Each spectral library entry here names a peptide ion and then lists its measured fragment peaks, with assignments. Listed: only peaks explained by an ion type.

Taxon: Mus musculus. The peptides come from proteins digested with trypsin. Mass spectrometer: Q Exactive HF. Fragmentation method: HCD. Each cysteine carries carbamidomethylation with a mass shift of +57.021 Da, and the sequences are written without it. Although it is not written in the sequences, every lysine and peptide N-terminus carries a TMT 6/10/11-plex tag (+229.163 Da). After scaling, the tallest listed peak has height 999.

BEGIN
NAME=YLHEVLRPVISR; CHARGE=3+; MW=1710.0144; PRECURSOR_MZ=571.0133
 Product m/z       height   assignment
     136.076          180       imm. Y
     157.109           41      y1-H2O+
     158.093          211      y1-NH3+
     169.134          331 internal PV-CO
     175.119          813          y1+
     197.129          391  internal PV
     201.124          145  internal IS
     223.156           68 internal LH-CO
     230.170          932   intact tag
     239.114          122 internal HE-CO
     245.124          154      y2-NH3+
     251.151          142  internal LH
     262.151          111          y2+
     267.109          172  internal HE
     322.192          190         b3++
     348.167           56 internal HEV-H2O
     358.208          123      y3-NH3+
     365.239          134          a1+
     366.177           52 internal HEV
     375.236           67          y3+
     380.193          112 internal LHE
     386.713           68         b4++
     393.233          528          b1+
     474.303           67          y4+
     478.322          127          a2+
     506.318          999          b2+
     554.329           56      y5-NH3+
     615.381           61          a3+
     643.378          290          b3+
     710.431          159      y6-NH3+
     772.421          188          b4+
     823.517          236      y7-NH3+
     922.583          201      y8-NH3+
    1051.628          244      y9-NH3+
END
Confidence: 0.99

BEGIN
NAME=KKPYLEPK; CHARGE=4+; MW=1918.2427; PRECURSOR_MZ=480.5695
 Product m/z       height   assignment
     230.170          850   intact tag
     233.129           66 internal PY-CO
     237.168           77         y2++
     261.123           68  internal PY
     315.567           40        b2+++
     376.276          453          y1+
     402.272           90        b4+++
     439.966           53        b5+++
     472.847           45         b2++
     473.329          999          y2+
     482.981           42        b6+++
     584.361          103      y3-H2O+
     587.429           89          b1+
     602.372           75          y3+
     602.905           93         b4++
     659.448           36         b5++
     715.456           62          y4+
     723.969           36         b6++
     975.574           84          y6+
END
Confidence: 0.99

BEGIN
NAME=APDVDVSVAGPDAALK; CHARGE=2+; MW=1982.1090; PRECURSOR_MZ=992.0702
 Product m/z       height   assignment
     213.088          100  internal PD
     230.171          999   intact tag
     273.212          380          a1+
     301.207          491          b1+
     376.276          327          y1+
     427.183          182 internal PDVD
     489.360           63          y2+
     513.288          307          b3+
     560.397           57          y3+
     631.435          186          y4+
     727.382          383          b5+
     900.534           99          y7+
     913.483           91          b7+
     971.573           98          y8+
    1012.549           67          b8+
    1083.590           79          b9+
END
Confidence: 0.90

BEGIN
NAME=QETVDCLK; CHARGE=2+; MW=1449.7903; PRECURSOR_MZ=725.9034
 Product m/z       height   assignment
     230.170          999   intact tag
     330.233          125          a1+
     358.229          238          b1+
     376.276          315          y1+
     459.276           44          a2+
     487.271          238          b2+
     489.360           52          y2+
     588.319          146          b3+
     649.390          236          y3+
     687.388           37          b4+
     764.416           41          y4+
     802.414          258          b5+
     962.444           47          b6+
    1093.580           47          y7+
END
Confidence: 0.99

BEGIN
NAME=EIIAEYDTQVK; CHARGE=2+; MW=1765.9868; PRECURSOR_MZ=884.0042
 Product m/z       height   assignment
     136.076          100       imm. Y
     185.129           23  internal IA
     201.087           61  internal AE
     230.114           52  internal TQ
     230.171          999   intact tag
     331.218          363          a1+
     359.212          917          b1+
     376.276          511          y1+
     444.302          207          a2+
     472.297          606          b2+
     475.344          173          y2+
     557.387           87          a3+
     585.381          339          b3+
     603.403           96          y3+
     628.422           19          a4+
     656.419          198          b4+
     704.452          149          y4+
     757.464           18          a5+
     785.462          236          b5+
     819.478           41          y5+
     948.519           20          b6+
     949.529           21      b6+ M+1
     982.543           21          y6+
    1063.553          102          b7+
    1111.585           21          y7+
    1112.588           23      y7+ M+1
    1146.589           17      b8-H2O+
    1147.591           23  b8-H2O+ M+1
    1165.601           20      y8-NH3+
    1182.622           76          y8+
    1183.627           79      y8+ M+1
END
Confidence: 0.99

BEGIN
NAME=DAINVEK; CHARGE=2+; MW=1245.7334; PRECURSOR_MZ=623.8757
 Product m/z       height   assignment
     230.170          999   intact tag
     345.197          515          b1+
     376.275          326          y1+
     388.239          226          a2+
     416.234          384          b2+
     501.324           58          a3+
     505.318          189          y2+
     529.319          176          b3+
     604.387           50          y3+
     643.362          403          b4+
     714.436           55          a5+
     718.431          125          y4+
     742.429          183          b5+
     871.473           59          b6+
     902.551           41          y6+
END
Confidence: 0.99